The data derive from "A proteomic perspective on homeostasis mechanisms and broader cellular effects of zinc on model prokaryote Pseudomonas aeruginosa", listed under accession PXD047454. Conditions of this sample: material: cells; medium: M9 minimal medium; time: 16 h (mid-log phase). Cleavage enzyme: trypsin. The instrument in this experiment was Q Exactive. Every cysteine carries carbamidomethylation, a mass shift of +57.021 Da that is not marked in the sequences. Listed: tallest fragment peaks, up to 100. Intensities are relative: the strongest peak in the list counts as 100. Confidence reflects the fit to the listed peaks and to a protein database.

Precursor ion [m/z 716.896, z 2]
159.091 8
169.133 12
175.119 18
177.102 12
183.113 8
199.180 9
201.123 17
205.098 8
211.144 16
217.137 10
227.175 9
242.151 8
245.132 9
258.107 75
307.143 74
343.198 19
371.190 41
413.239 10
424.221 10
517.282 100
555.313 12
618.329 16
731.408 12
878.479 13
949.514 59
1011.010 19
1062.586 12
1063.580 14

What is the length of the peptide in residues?
Residues: 13.

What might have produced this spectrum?
AADLLAFLTPICK
Confidence in the match: very strong

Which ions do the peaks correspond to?
199.180 = internal-LL-CO; 211.144 = internal-PI; 227.175 = internal-LL; 258.107 = b3; 307.143 = y2; 343.198 = a4; 371.190 = b4; 413.239 = internal-ADLL; 517.282 = y4; 555.313 = b6; 618.329 = y5; 731.408 = y6; 878.479 = y7; 949.514 = y8; 1062.586 = y9; 1063.580 = y9 M+1

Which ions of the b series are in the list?
b3, b4 and b6.

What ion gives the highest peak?
m/z 517.282 is identified as y4, representing the last 4 residues (PICK), charge 1+.

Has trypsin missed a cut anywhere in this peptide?
Missed cleavages: none.

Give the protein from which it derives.
3-methylmercaptopropionyl-CoA dehydrogenase (PA0507, Q9I611), residues 385 to 397.